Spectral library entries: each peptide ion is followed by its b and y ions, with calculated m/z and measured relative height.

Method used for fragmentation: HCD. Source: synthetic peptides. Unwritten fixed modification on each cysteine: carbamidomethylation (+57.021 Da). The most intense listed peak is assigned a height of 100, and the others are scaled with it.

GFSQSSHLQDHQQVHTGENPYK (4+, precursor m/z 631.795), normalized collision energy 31
<pre>
• 147.113:8 y1
• 205.097:24 b2
• 292.129:4 b3
• 310.176:2 y2
• 407.229:9 y3
• 473.225:4 y8^2
• 479.901:2 y12^3
• 494.224:2 b13^3
• 521.272:5 y4
• 598.624:2 y15^3
• 644.310:14 y16^3
• 650.818:4 y11^2
• 673.321:11 y17^3
• 702.331:41 y18^3
• 706.651:11 b19^3
• 707.336:12 y6
• 719.347:17 y12^2
• 739.002:16 b20^3
• 745.018:14 y19^3
• 774.028:100 y20^3
• 776.861:6 y13^2
• 790.366:2 b14^2
• 808.384:16 y7
• 840.890:8 y14^2
• 897.432:11 y15^2
• 945.442:15 y8
• 965.961:6 y16^2
• 1009.477:4 y17^2
• 1044.511:8 y9
• 1052.993:12 y18^2
• 1059.473:2 b19^2
• 1087.480:4 b10
• 1172.569:2 y10
</pre>

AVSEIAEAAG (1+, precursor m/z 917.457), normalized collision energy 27
<pre>
• 147.076:2 y2
• 171.113:11 b2
• 218.114:7 y3
• 258.145:8 b3
• 347.156:5 y4
• 387.187:100 b4
• 418.193:10 y5
• 500.271:75 b5
• 531.277:9 y6
• 571.309:66 b6
• 660.320:1 y7
• 700.351:70 b7
• 747.352:1 y8
• 771.388:86 b8
• 842.425:34 b9
</pre>

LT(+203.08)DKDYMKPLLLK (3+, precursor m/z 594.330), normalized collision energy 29
<pre>
• 147.113:59 y1
• 187.144:10 y3^2
• 260.197:43 y2
• 373.281:23 y3
• 503.312:8 y8^2
• 583.418:67 y5
• 624.873:57 y10^2
• 682.386:100 y11^2
• 711.513:34 y6
• 761.397:6 b11^2
• 842.553:29 y7
• 1005.617:43 y8
• 1120.643:63 y9
</pre>

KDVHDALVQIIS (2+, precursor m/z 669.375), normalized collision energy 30
<pre>
• 219.134:12 y2
• 332.218:1 y3
• 343.198:1 b3
• 390.206:4 b7^2
• 439.740:11 b8^2
• 460.277:1 y4
• 480.257:3 b4
• 503.769:100 b9^2
• 560.311:51 b10^2
• 595.283:3 b5
• 616.854:6 b11^2
• 666.321:3 b6
• 779.405:11 b7
• 878.473:17 b8
• 1006.532:28 b9
• 1119.616:18 b10
</pre>

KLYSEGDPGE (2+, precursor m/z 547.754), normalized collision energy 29
<pre>
• 148.060:24 y1
• 205.082:8 y2
• 242.186:3 b2
• 302.135:100 y3
• 397.190:1 b7^2
• 405.250:9 b3
• 417.162:2 y4
• 445.716:3 b8^2
• 474.227:1 b9^2
• 492.282:3 b4
• 621.324:5 b5
• 678.346:3 b6
• 690.258:2 y7
• 793.373:67 b7
• 890.425:1 b8
• 947.447:14 b9
</pre>

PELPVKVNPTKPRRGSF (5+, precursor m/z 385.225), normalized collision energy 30
<pre>
• 166.086:5 y1
• 227.103:86 b2
• 340.187:100 b3
• 349.202:25 y9^3
• 360.201:78 y6^2
• 424.248:68 y7^2
• 437.239:27 b4
• 439.261:10 b8^2
• 462.937:25 y12^3
• 495.960:9 y13^3
• 523.299:75 y9^2
• 528.311:31 y14^3
• 536.308:21 b5
• 580.320:57 y10^2
• 622.342:4 y5
• 629.854:74 y11^2
• 693.902:39 y12^2
• 743.436:11 y13^2
</pre>

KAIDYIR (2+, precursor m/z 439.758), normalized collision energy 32
<pre>
• 175.119:14 y1
• 200.139:5 b2
• 288.203:3 y2
• 313.223:2 b3
• 428.250:2 b4
• 451.266:35 y3
• 566.293:29 y4
• 591.314:2 b5
• 679.377:59 y5
• 704.398:1 b6
• 750.414:100 y6
</pre>

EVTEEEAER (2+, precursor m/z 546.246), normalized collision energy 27
<pre>
• 175.119:10 y1
• 229.118:23 b2
• 304.162:10 y2
• 330.166:3 b3
• 375.199:22 y3
• 432.191:34 y7^2
• 481.725:3 y8^2
• 504.241:37 y4
• 633.284:68 y5
• 762.326:42 y6
• 863.374:100 y7
</pre>

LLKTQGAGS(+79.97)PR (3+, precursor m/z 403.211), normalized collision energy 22
<pre>
• 175.119:3 y1
• 227.175:9 b2
• 248.599:1 y4^2
• 272.172:46 y2
• 284.118:2 y5^2
• 312.629:2 y6^2
• 321.203:1 b6^2
• 356.721:1 b7^2
• 439.170:1 y3
• 468.731:2 b9^2
• 491.229:67 y9^2
• 496.192:13 y4
• 547.771:100 y10^2
• 567.229:4 y5
• 584.377:2 b5
• 624.250:11 y6
• 641.398:4 b6
• 853.356:10 y8
</pre>